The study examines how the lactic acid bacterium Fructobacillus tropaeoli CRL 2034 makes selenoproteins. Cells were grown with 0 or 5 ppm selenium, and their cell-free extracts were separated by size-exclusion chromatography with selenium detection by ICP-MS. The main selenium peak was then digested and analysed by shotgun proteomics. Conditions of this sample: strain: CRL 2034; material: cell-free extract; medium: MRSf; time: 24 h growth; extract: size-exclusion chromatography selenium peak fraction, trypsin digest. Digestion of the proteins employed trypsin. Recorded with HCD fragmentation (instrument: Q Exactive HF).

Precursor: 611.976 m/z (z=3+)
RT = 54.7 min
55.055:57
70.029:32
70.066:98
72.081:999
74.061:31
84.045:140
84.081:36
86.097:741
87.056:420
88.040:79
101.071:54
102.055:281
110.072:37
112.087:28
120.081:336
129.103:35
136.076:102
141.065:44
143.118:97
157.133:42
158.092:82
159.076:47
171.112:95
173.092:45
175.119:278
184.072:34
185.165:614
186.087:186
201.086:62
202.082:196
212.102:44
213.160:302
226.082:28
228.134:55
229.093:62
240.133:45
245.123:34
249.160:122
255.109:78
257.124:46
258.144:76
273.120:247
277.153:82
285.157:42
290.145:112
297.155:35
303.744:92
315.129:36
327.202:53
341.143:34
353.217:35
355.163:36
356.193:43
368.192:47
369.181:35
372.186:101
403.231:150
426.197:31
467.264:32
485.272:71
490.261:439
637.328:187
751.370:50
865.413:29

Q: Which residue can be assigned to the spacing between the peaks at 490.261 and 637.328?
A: The gap amounts to 147.067; the matching residue is phenylalanine (F) at residue mass 147.068.

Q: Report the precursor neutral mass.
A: The neutral mass is 1832.906 Da, from (m/z − 1.00728) × 3.

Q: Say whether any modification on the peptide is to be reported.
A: No, none.

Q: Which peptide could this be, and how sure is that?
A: VLNSAVANAENNFSLDR (confidence 99%)

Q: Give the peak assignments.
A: 72.08 -> imm V, 84.05 -> imm E-H2O, 86.10 -> imm L/I, 87.06 -> imm N, 88.04 -> imm D, 102.06 -> imm E, 112.09 -> imm R-NH3, 120.08 -> imm F, 141.07 -> internal-SA-H2O, 143.12 -> internal-AV-CO, 158.09 -> y1-NH3, 159.08 -> internal-SA, 171.11 -> internal-AV, 173.09 -> internal-AE-CO, 175.12 -> y1, 184.07 -> internal-NS-H2O, 185.17 -> a2, 186.09 -> internal-AN, 201.09 -> internal-AE, 202.08 -> internal-NS, 213.16 -> b2, 228.13 -> internal-LN, 229.09 -> internal-NN, 240.13 -> internal-SAV-H2O, 257.12 -> internal-ANA, 258.14 -> internal-SAV, 273.12 -> y2-NH3, 285.16 -> internal-VAN, 290.15 -> y2, 315.13 -> internal-NAE, 327.20 -> b3, 356.19 -> internal-AVAN, 372.19 -> internal-NSAV, 403.23 -> y3, 467.26 -> b5-H2O, 485.27 -> b5, 490.26 -> y4, 637.33 -> y5, 751.37 -> y6, 865.41 -> y7